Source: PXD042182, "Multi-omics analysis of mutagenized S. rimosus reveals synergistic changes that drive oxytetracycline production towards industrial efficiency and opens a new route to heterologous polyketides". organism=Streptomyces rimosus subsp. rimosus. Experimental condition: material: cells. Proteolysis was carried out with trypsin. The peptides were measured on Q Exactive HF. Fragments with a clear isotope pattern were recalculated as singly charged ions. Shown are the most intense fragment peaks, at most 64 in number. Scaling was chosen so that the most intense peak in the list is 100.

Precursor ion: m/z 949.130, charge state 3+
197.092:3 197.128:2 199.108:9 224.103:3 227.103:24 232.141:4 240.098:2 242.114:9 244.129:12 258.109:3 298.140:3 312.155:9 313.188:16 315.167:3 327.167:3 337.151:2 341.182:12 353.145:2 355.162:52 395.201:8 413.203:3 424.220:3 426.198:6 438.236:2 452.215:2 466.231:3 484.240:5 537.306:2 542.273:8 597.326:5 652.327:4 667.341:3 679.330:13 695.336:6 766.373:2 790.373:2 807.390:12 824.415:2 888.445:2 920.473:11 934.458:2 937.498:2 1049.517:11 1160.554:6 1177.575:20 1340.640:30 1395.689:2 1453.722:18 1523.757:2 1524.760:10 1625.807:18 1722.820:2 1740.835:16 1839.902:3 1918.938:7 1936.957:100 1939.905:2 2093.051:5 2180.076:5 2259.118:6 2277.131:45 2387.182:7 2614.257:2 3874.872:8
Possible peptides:
  [+42.0106]-TAPEQPSGVPVDTALYQEIQHFYGR (confidence 0.99)
PTMs: acetylation on the N-terminus
Chemical formula: C128H189N33O41
Bonds covered: 19 of 24
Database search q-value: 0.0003
Neutral mass: 2844.368 Da
Order not shown by the fragments: T1-P3, E4-Q5, G8-V9, G24-R25
Interpreted peaks: 1936.957 [y16], 355.162 [internal-PEQ], 2277.131 [y20], 1340.640 [y10], 227.103 [internal-PE], 1177.575 [y9], 1453.722 [y11], 1625.807 [y13], 1740.835 [y14], 679.330 [y5], 341.182 [internal-PSGV], 244.129 [internal-SGV], 807.390 [y6], 1049.517 [y8], 920.473 [y7], 1524.760 [y12], 312.155 [b3], 199.108 [internal-PE-CO], 242.114 [internal-PSG], 395.201 [y3], 542.273 [y4], 2387.182 [y21-H2O], 1918.938 [y16-H2O], 2259.118 [y20-H2O], 1160.554 [y9-NH3], 426.198 [internal-APEQ], 2180.076 [y19], 2093.051 [y18], 597.326 [internal-PVDTAL], 484.240 [internal-PVDTA], 232.141 [y2], 258.109 [internal-EQ], 1839.902 [y15], 413.203 [internal-PVDT], 298.140 [internal-APE], 197.092 [b2-H2O], 224.103 [internal-PSG-H2O], 2614.257 [b23], 452.215 [internal-PEQP], 240.098 [internal-EQ-H2O], 197.128 [internal-VP], 1722.820 [y14-H2O], 438.236 [internal-PSGVP], 337.151 [internal-PEQ-H2O], 537.306 [internal-PSGVPV]